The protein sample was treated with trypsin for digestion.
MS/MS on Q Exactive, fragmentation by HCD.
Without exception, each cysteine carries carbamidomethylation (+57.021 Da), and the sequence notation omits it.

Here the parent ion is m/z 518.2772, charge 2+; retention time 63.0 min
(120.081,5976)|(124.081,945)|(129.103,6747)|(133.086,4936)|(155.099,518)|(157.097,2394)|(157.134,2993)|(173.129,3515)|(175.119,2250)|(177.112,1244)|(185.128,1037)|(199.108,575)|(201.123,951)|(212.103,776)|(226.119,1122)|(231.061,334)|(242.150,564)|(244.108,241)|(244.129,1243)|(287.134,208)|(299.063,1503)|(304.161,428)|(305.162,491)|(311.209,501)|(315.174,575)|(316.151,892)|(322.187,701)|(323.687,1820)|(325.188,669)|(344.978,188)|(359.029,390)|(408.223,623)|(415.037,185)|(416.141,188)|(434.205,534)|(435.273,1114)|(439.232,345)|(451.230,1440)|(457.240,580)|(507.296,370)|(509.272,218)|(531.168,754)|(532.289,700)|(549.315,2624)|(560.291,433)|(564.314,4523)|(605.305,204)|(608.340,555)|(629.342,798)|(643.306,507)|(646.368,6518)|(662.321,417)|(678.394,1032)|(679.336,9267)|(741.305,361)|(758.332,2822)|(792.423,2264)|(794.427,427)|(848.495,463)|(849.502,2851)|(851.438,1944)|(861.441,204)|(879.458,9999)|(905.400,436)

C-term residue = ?
Arginine, i.e. R.

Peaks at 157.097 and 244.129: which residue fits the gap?
A gap of 87.032 fits serine (S), residue mass 87.032.

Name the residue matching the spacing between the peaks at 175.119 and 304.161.
That is a gap of 129.042, so it matches glutamate (E) (residue mass 129.043).

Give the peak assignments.
* 175.119 = y1+ +R
* 304.161 = y2+ +E
* 451.230 = y3+ +F
* 564.314 = y4+ +L
* 679.336 = y5+ +D
* 792.423 = y6+ +I
* 879.458 = y7+ +S
* 157.097 = b2+ +GV
* 244.129 = b3+ +S
* 861.441 = b8+
* 287.134 = y2-NH3+
* 434.205 = y3-NH3+
* 662.321 = y5-NH3+
* 226.119 = b3-H2O+
* 129.103 = a2+
* 509.272 = precursor-H2O++
* 173.129 = internal SI-CO
* 201.123 = internal SI
* 316.151 = internal SID
* 120.081 = Imm-F

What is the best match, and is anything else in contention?
GVSIDLFER (secure, 99%)

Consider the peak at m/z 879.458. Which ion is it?
The peak at m/z 879.458 is the ion y7+, which here means the last 7 residues (SIDLFER), charge 1+.

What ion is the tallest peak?
It is y7+ at m/z 879.458: the last 7 residues (SIDLFER), charge 1+.